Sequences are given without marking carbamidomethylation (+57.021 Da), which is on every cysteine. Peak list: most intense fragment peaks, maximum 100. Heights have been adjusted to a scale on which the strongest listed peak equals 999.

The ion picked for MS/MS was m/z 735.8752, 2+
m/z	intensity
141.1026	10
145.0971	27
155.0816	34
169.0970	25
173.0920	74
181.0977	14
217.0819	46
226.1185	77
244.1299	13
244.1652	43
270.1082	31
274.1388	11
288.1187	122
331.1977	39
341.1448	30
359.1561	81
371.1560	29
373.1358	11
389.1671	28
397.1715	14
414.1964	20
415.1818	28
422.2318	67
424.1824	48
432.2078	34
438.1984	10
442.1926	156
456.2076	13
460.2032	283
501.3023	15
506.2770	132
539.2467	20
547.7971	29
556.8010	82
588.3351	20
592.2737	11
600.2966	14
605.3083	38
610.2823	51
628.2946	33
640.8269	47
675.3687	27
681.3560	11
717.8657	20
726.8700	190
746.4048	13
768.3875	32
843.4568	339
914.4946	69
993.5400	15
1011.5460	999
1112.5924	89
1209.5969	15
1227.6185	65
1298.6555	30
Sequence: ATADTPAPASSGLSPK
Chance of being right: 0.99
Other candidates: -
Elemental formula: C62H103N17O24
Calculated mass: 1469.7362 Da
Precursor error: -0.2 ppm
Fragment matches:
- 141.1026: int PA-CO
- 145.0971: a2
- 155.0816: b2-H2O
- 169.0970: int PA
- 173.0920: b2
- 217.0819: int DT
- 226.1185: b3-H2O
- 244.1299: b3
- 244.1652: y2
- 270.1082: int TAD-H2O
- 288.1187: int TAD
- 331.1977: y3
- 341.1448: b4-H2O
- 359.1561: b4
- 389.1671: int TADT
- 422.2318: y9++
- 432.2078: a5
- 442.1926: b5-H2O
- 460.2032: b5
- 501.3023: y5
- 506.2770: y11++
- 539.2467: b6-H2O
- 547.7971: y12-H2O++
- 556.8010: y12++
- 588.3351: y6
- 600.2966: a7
- 605.3083: y13-H2O++
- 610.2823: b7-H2O
- 628.2946: b7
- 640.8269: y14-H2O++
- 675.3687: y7
- 726.8700: prec-H2O++
- 746.4048: y8
- 843.4568: y9
- 914.4946: y10
- 993.5400: y11-H2O
- 1011.5460: y11
- 1112.5924: y12
- 1227.6185: y13
- 1298.6555: y14

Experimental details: Recorded for this sample: run type: standard. The peptide ions were fragmented by HCD. Material: synthetic peptides.